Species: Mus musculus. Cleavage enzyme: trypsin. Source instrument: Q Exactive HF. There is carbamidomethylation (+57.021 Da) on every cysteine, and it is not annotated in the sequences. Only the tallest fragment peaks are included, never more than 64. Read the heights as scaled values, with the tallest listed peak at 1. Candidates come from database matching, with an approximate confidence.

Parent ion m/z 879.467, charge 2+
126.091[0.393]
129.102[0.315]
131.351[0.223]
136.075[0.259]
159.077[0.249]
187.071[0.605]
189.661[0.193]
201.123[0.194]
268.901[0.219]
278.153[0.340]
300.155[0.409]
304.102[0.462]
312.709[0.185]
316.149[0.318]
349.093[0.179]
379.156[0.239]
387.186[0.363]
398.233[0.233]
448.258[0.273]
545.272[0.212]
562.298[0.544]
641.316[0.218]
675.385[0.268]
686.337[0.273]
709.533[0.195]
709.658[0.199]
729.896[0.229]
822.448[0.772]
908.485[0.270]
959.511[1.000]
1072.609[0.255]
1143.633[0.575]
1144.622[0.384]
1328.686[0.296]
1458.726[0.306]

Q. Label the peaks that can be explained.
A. 278.15 [y2 +MK] | 448.26 [y3 +K[+42.0106]] | 562.30 [y4 +N] | 675.39 [y5 +L] | 822.45 [y6 +F] | 959.51 [y7 +H] | 1143.63 [y9 +AL] | 729.90 [y12²⁺ +SDL] | 187.07 [b2 +DA] | 300.16 [b3 +L] | 387.19 [b4 +S] | 686.34 [b7 +DLA] | 129.10 [y1-H2O] | 545.27 [y4-NH3] | 159.08 [a2] | 201.12 [int LS] | 316.15 [int LSD] | 126.09 [imm K(ac)-NH3]

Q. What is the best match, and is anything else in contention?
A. DALSDLALHFLNK[+42.0106]MK
Assignment confidence: 99%

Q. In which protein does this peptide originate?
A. T-complex protein 1 subunit delta (Cct4, P80315), residues 307 to 321.

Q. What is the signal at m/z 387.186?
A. The ion at m/z 387.186 is b4, corresponding to the first 4 residues (DALS), charge 1+.